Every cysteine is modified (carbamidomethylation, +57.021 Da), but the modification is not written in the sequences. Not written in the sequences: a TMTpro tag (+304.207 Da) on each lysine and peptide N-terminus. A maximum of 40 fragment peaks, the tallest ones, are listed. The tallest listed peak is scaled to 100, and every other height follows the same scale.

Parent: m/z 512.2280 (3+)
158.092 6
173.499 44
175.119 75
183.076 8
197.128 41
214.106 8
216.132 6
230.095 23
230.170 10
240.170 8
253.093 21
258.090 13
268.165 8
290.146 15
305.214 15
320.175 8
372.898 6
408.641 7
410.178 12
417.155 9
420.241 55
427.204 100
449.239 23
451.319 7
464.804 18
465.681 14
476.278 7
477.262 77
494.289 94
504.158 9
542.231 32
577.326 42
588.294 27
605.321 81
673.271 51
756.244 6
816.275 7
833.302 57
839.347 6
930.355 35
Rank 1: DGQPCMDHDR - 99%
Elemental formula: C54[13C]7H96N18[15N]2O22S2 | Monoisotopic mass: 1533.6625 Da | Error: -0.2 ppm | Matched intensity: 73% | Bonds covered: 9 of 9 | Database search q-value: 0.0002
What each peak is:
158.092  y1-NH3
175.119  y1
214.106  y3(2+)
230.095  internal PC-CO
253.093  internal DH
258.090  internal PC
290.146  y2
305.214  cleaved tag
408.641  y6-NH3(2+)
410.178  y3-NH3
417.155  y6(2+)
420.241  b1
427.204  y3
465.681  y7(2+)
477.262  b2
504.158  internal PCMD
542.231  y4
577.326  a3
588.294  b3-NH3
605.321  b3
673.271  y5
756.244  internal PCMDHD
816.275  y6-NH3
833.302  y6
930.355  y7

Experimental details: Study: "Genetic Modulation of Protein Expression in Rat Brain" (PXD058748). Organism(s): Rattus norvegicus. Conditions of this sample: material: whole brain. Proteins were subjected to digestion with trypsin. Instrument and fragmentation method: Orbitrap Fusion, HCD.